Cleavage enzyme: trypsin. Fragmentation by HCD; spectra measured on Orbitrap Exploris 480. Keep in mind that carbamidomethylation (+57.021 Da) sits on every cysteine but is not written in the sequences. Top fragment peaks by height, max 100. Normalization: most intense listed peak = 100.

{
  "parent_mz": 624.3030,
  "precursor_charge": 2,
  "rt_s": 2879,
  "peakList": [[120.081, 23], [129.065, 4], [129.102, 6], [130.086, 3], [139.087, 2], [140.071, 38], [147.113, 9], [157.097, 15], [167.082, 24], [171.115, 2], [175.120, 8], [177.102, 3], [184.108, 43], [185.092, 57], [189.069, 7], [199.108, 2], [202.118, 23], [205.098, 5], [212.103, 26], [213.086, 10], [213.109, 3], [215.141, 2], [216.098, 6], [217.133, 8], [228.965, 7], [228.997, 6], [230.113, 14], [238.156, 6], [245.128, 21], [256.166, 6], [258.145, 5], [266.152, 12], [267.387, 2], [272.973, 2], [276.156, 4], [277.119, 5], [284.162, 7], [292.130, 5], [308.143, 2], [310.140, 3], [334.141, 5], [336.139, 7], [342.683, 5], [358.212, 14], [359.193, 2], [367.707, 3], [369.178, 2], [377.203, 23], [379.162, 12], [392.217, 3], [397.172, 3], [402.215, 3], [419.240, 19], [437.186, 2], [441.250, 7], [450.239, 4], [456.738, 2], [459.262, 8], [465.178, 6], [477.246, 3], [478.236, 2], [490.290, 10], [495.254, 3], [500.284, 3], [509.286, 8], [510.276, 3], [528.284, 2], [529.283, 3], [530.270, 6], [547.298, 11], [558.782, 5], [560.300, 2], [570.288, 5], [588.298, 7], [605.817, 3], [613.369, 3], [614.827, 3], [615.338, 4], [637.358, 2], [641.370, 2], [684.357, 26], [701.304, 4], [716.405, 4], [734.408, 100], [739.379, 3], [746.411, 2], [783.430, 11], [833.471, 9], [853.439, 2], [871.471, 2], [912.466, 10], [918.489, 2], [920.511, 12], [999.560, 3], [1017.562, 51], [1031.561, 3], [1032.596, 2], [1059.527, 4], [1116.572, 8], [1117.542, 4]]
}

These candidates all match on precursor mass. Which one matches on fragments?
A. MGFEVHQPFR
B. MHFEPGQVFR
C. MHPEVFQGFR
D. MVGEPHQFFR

The answer is MGFEVHQPFR, option A.

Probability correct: 0.99
Peak assignments:
* 175.120 = y1
* 419.240 = y3
* 547.298 = y4
* 684.357 = y5
* 342.683 = y5(2+)
* 783.430 = y6
* 392.217 = y6(2+)
* 912.466 = y7
* 456.738 = y7(2+)
* 1059.527 = y8
* 530.270 = y8(2+)
* 1116.572 = y9
* 558.782 = y9(2+)
* 189.069 = b2
* 336.139 = b3
* 465.178 = b4
* 701.304 = b6
* 402.215 = y3-NH3
* 308.143 = a3
* 437.186 = a4
* 120.081 = Imm-F